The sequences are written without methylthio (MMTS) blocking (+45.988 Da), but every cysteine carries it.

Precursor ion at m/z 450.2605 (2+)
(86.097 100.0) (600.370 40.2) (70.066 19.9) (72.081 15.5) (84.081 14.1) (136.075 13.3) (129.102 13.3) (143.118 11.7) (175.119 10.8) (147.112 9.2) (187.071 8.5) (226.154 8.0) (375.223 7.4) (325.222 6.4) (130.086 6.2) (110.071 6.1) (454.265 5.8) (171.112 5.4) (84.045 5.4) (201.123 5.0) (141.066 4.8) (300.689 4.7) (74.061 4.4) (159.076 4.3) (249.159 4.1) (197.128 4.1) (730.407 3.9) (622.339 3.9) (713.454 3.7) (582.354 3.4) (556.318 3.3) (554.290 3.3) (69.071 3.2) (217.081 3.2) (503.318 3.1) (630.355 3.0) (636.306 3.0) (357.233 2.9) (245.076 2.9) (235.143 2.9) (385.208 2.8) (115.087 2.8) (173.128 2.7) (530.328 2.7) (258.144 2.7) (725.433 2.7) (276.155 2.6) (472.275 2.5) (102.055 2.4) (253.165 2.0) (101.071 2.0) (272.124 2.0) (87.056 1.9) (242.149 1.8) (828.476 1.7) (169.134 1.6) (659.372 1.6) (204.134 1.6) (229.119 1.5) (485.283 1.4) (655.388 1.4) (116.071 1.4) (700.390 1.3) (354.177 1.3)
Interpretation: ADIPKVEK, probable
Precursor mass error: -6.6 ppm
Explained intensity: 69%
Bond coverage: 7 of 7
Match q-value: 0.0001
Protein: Squalene epoxidase ERG1 (ERG1, P32476)
Position in protein: 107-114
Taxon: Saccharomyces cerevisiae
Order not shown by the fragments: none
Marked peaks: y1 = 147.112, y2 = 276.155, y3 = 375.223, y4 = 503.318, y5 = 600.370, y5^2 = 300.689, y6 = 713.454, y6^2 = 357.233, y7 = 828.476, b2 = 187.071, y1-H2O = 129.102, y1-NH3 = 130.086, y2-H2O = 258.144, y5-H2O = 582.354, a2 = 159.076, internal DI-CO = 201.123, internal PK = 226.154, internal DI = 229.119, internal PKV = 325.222, internal DIPK = 454.265, imm(P) = 70.066, imm(V) = 72.081, imm(E-H2O) = 84.045, imm(K-NH3) = 84.081, imm(L/I) = 86.097, imm(E) = 102.055

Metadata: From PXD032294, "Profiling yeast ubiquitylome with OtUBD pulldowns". The material is from Saccharomyces cerevisiae. The sample: material: whole cell lysate, affinity pulldown eluate; medium: YPD; time: mid-exponential phase. The peptides result from digestion with trypsin. The spectra were recorded on Q Exactive.